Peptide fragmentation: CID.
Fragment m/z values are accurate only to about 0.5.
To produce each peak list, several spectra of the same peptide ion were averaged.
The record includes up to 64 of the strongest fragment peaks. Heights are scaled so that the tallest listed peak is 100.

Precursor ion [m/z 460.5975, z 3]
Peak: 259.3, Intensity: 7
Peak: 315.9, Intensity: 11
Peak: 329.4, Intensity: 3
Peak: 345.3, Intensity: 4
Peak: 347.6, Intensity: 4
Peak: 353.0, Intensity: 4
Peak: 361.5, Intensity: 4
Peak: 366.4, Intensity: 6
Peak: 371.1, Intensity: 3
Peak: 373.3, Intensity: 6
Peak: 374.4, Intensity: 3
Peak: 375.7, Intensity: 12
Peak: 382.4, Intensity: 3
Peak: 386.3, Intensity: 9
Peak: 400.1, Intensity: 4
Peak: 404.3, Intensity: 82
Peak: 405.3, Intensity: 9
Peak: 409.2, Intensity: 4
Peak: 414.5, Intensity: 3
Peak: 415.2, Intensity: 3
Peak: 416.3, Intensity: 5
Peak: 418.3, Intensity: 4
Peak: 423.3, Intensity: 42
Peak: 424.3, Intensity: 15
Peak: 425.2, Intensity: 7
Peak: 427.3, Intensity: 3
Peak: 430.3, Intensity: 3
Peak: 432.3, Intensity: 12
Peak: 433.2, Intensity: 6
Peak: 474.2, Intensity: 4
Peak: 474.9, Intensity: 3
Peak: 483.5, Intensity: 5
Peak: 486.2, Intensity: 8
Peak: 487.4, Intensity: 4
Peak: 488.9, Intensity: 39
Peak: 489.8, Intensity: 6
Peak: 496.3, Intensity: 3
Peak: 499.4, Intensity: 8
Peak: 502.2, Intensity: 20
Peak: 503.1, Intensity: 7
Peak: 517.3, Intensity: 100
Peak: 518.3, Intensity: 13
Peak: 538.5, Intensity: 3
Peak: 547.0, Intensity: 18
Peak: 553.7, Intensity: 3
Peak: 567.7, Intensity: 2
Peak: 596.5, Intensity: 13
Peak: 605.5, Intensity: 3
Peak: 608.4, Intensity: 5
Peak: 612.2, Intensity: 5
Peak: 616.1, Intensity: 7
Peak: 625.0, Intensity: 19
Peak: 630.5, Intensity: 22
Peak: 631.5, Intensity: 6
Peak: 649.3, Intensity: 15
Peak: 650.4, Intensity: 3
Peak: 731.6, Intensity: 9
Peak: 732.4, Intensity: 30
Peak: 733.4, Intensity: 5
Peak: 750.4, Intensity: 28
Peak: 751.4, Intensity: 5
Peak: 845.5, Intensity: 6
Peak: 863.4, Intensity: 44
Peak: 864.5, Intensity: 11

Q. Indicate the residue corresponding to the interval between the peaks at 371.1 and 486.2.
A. A gap of 115.1 fits aspartate (D), residue mass 115.0.

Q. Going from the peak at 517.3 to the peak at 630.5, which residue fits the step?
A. Subtraction gives 113.2, which matches the residue mass of leucine or isoleucine (L/I) (113.1).

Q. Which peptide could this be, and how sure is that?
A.
1) IGVTDYTILGTVK	99%

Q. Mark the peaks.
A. 315.9 -> y6^2, 371.1 -> b4, 375.7 -> b7^2, 386.3 -> y4-H2O, 404.3 -> y4, 405.3 -> y4 M+1, 423.3 -> b8-H2O^2, 432.3 -> b8^2, 486.2 -> b5, 488.9 -> b9^2, 517.3 -> y5, 518.3 -> y5 M+1, 547.0 -> y10-H2O^2, 596.5 -> y11-H2O^2, 605.5 -> y11^2, 625.0 -> y12-H2O^2, 630.5 -> y6, 631.5 -> y6 M+1, 649.3 -> b6, 650.4 -> b6 M+1, 731.6 -> y7, 732.4 -> b7-H2O, 733.4 -> b7-H2O M+1, 750.4 -> b7, 751.4 -> b7 M+1, 863.4 -> b8, 864.5 -> b8 M+1

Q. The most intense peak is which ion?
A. The peak at m/z 517.3 comes from y5, that is, the last 5 residues (LGTVK), charge 1+.